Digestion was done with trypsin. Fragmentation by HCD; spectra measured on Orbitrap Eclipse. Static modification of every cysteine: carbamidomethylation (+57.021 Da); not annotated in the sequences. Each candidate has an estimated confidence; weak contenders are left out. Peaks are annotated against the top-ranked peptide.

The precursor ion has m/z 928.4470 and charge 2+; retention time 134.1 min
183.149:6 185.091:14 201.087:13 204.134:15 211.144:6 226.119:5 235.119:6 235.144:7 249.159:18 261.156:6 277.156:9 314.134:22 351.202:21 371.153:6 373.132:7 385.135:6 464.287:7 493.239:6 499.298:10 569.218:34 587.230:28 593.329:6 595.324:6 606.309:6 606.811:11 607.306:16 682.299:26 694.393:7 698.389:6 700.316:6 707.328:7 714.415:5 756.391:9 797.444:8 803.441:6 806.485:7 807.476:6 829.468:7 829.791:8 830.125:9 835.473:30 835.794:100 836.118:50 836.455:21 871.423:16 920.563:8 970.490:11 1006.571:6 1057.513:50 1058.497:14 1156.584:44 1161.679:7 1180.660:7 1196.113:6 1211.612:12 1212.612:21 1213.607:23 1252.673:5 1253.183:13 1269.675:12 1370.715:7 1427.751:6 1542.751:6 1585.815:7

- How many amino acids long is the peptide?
  Peptide length = 17 residues.

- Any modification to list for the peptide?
  Yes, modified as follows: acetylation on the N-terminus.

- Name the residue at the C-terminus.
  K, that is, lysine.

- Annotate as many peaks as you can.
  1057.513 (y9), 1156.584 (y10), 569.218 (b6-H2O), 587.230 (b6), 682.299 (b7-H2O), 314.134 (b3), 351.202 (y3), 871.423 (y7), 204.134 (y2), 185.091 (b2), 1269.675 (y11), 970.490 (y8), 756.391 (y6), 464.287 (y4), 373.132 (AEGD internal), 1370.715 (y12), 700.316 (b7), 593.329 (y5), 371.153 (b4), 1542.751 (y14)

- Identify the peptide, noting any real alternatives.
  {"[Acetyl]-AAEGDTLVSVDYEIFGK": "99%"}